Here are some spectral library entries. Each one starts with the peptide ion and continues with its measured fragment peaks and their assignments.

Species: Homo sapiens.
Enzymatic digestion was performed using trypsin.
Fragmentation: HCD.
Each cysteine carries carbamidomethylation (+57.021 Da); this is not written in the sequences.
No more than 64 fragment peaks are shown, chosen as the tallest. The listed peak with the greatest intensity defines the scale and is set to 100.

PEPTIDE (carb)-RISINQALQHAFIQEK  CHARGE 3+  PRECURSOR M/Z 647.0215
- m=120.081 i=74 imm. F
- m=129.102 i=78 y1-18
- m=130.086 i=46 y1-17
- m=136.075 i=54
- m=147.112 i=63 y1
- m=173.128 i=18
- m=175.119 i=27
- m=187.143 i=16
- m=198.148 i=40
- m=199.180 i=15
- m=207.112 i=22
- m=209.103 i=22 internal-HA
- m=214.118 i=17
- m=215.138 i=16
- m=240.135 i=17
- m=242.149 i=18 internal-LQ
- m=258.109 i=15 internal-QE
- m=258.144 i=42 y2-18
- m=276.154 i=27 y2
- m=314.179 i=27 b5^2+
- m=322.695 i=29
- m=378.210 i=58 b6^2+
- m=386.203 i=25 y3-18
- m=387.185 i=28 y3-17
- m=400.228 i=29 b3
- m=404.213 i=22 y3
- m=413.728 i=33 b7^2+
- m=436.733 i=45 y7^2+
- m=492.253 i=17 y8-17^2+
- m=513.313 i=57 b4
- m=517.299 i=29 y4
- m=557.302 i=26 y9^2+
- m=588.832 i=19
- m=594.318 i=21 b10-17^2+
- m=597.323 i=18
- m=602.829 i=67 b10^2+
- m=627.355 i=64 b5
- m=629.836 i=24 b11-17^2+
- m=632.684 i=20
- m=638.348 i=97 b11^2+
- m=641.344 i=50 parent-17^3+
- m=664.365 i=57 y5
- m=697.882 i=28
- m=703.365 i=20 b12-17^2+
- m=711.880 i=82 b12^2+
- m=735.401 i=77 y6
- m=755.414 i=67 b6
- m=768.425 i=35 b13^2+
- m=783.465 i=17
- m=798.455 i=28 a7
- m=809.420 i=24 b7-17
- m=826.450 i=100 b7
- m=832.456 i=21 b14^2+
- m=872.460 i=86 y7
- m=896.560 i=21
- m=911.543 i=24 a8
- m=931.505 i=17
- m=939.535 i=56 b8
- m=983.490 i=33 y8-17
- m=1000.520 i=26 y8
- m=1039.605 i=16
- m=1050.569 i=22 b9-17
- m=1067.592 i=90 b9
- m=1113.608 i=19 y9
Probability correct: 99%

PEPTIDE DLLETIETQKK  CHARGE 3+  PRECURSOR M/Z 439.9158
- m=110.072 i=4
- m=120.081 i=14
- m=129.103 i=12 y1-18
- m=130.066 i=2
- m=130.087 i=7 y1-17
- m=141.103 i=7
- m=147.114 i=9 y1
- m=156.102 i=5
- m=175.087 i=4
- m=175.120 i=5
- m=181.098 i=3
- m=183.113 i=9
- m=185.093 i=2
- m=187.145 i=10 internal-TI-28
- m=197.129 i=2 internal-TI-18
- m=201.124 i=100 a2
- m=208.109 i=2
- m=209.093 i=4
- m=213.088 i=5 internal-ET-18
- m=215.140 i=25 internal-TI
- m=229.119 i=17 b2
- m=230.117 i=4
- m=231.098 i=3 internal-ET
- m=232.141 i=4
- m=233.166 i=9
- m=240.135 i=3
- m=243.135 i=19 internal-LE
- m=260.198 i=4
- m=261.161 i=3
- m=275.209 i=7 y2
- m=326.172 i=6 internal-LET-18
- m=342.204 i=2 b3
- m=344.183 i=7 internal-LET
- m=357.177 i=3
- m=364.187 i=4
- m=373.724 i=5 y6^2+
- m=386.244 i=3 y3-17
- m=403.267 i=2 y3
- m=415.244 i=3 y7-18^2+
- m=424.252 i=12 y7^2+
- m=434.186 i=27
- m=438.191 i=5
- m=455.211 i=5
- m=470.761 i=4
- m=479.766 i=23 y8-18^2+
- m=488.771 i=7 y8^2+
- m=489.273 i=7 y8^2+ 13C
- m=504.316 i=14 y4
- m=528.747 i=5
- m=536.306 i=7 y9-18^2+
- m=545.311 i=24 y9^2+
- m=547.226 i=3
- m=585.284 i=2
- m=615.346 i=7 y5-18
- m=616.368 i=10
- m=622.214 i=7
- m=633.359 i=27 y5
- m=719.272 i=4
- m=746.447 i=15 y6
- m=763.439 i=6
- m=772.351 i=4
- m=847.489 i=30 y7
- m=958.522 i=3 y8-18
- m=976.532 i=7 y8
Probability correct: 99%

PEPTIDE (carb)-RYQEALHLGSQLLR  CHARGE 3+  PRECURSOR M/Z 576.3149
- m=120.081 i=2
- m=129.102 i=1
- m=136.075 i=3 imm. Y
- m=158.092 i=2 y1-17
- m=175.118 i=14 y1
- m=187.144 i=2
- m=200.114 i=2 b1
- m=223.155 i=8 internal-LH-28
- m=251.149 i=9 internal-LH
- m=271.175 i=2 y2-17
- m=273.118 i=3 internal-GSQ
- m=288.201 i=2 y2
- m=310.642 i=3 b4^2+
- m=346.159 i=4 b5^2+
- m=386.202 i=4 internal-LGSQ
- m=401.286 i=3 y3
- m=435.731 i=2
- m=448.721 i=2
- m=449.233 i=2
- m=449.730 i=4
- m=457.234 i=13
- m=462.274 i=19 y8^2+
- m=462.718 i=6 b7-17^2+
- m=471.231 i=31 b7^2+
- m=491.233 i=3 b3
- m=499.284 i=2
- m=513.775 i=2
- m=527.774 i=4 b8^2+
- m=529.344 i=3 y4
- m=556.287 i=3 b9^2+
- m=561.979 i=8
- m=570.312 i=2 parent-18^3+
- m=570.640 i=13 parent-17^3+
- m=592.282 i=2 a4
- m=599.801 i=2 b10^2+
- m=603.249 i=4 b4-17
- m=616.375 i=11 y5
- m=620.276 i=17 b4
- m=639.337 i=2
- m=646.297 i=2
- m=648.308 i=2
- m=654.820 i=3 b11-18^2+
- m=656.379 i=3
- m=663.319 i=4 a5
- m=663.828 i=5 b11^2+
- m=673.396 i=100 y6
- m=674.286 i=5 b5-17
- m=691.313 i=26 b5
- m=720.371 i=3 b12^2+
- m=733.397 i=4
- m=752.422 i=2
- m=759.374 i=9
- m=761.390 i=10
- m=768.478 i=2
- m=769.460 i=2 y7-17
- m=776.402 i=21 a6
- m=786.480 i=73 y7
- m=787.364 i=14 b6-17
- m=804.396 i=80 b6
- m=923.539 i=15 y8
- m=924.564 i=5
- m=938.495 i=2
- m=941.455 i=5 b7
- m=1036.625 i=2 y9
Probability correct: 99%

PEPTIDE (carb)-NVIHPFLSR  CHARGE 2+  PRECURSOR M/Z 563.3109
- m=120.081 i=27 imm. F
- m=129.102 i=19
- m=130.086 i=9
- m=136.075 i=15
- m=147.112 i=13
- m=158.056 i=31 b1
- m=159.112 i=46
- m=166.061 i=4
- m=171.112 i=7
- m=173.128 i=32 internal-LS-28
- m=175.119 i=15 y1
- m=185.092 i=5
- m=186.123 i=8
- m=187.107 i=21
- m=197.128 i=5
- m=201.123 i=14 internal-LS
- m=212.102 i=4
- m=214.118 i=8
- m=223.155 i=5 internal-IH-28
- m=229.130 i=9 a2
- m=233.164 i=12
- m=245.128 i=7 internal-PF
- m=251.150 i=10 internal-IH
- m=256.128 i=14
- m=257.124 i=47 b2
- m=274.139 i=9
- m=284.162 i=7
- m=294.181 i=10
- m=310.180 i=4 y5^2+
- m=325.188 i=4
- m=358.212 i=5 internal-PFL
- m=369.705 i=8 y6-18^2+
- m=370.207 i=12 b3
- m=378.709 i=15 y6^2+
- m=393.250 i=9
- m=411.260 i=5
- m=429.749 i=21
- m=434.238 i=4
- m=442.304 i=5
- m=448.189 i=5
- m=457.250 i=12
- m=507.267 i=6 b4
- m=521.345 i=6
- m=522.296 i=5
- m=539.353 i=84
- m=541.809 i=5
- m=542.312 i=5
- m=599.302 i=5
- m=602.327 i=11 y5-17
- m=619.354 i=100 y5
- m=638.420 i=11
- m=650.852 i=7
- m=710.318 i=4
- m=738.407 i=5 y6-18
- m=739.477 i=20
- m=756.413 i=58 y6
- m=761.439 i=8
- m=789.431 i=6
- m=852.559 i=4
- m=858.491 i=20
- m=864.396 i=10
- m=869.498 i=20 y7
- m=904.461 i=7
- m=939.587 i=18
Probability correct: 99%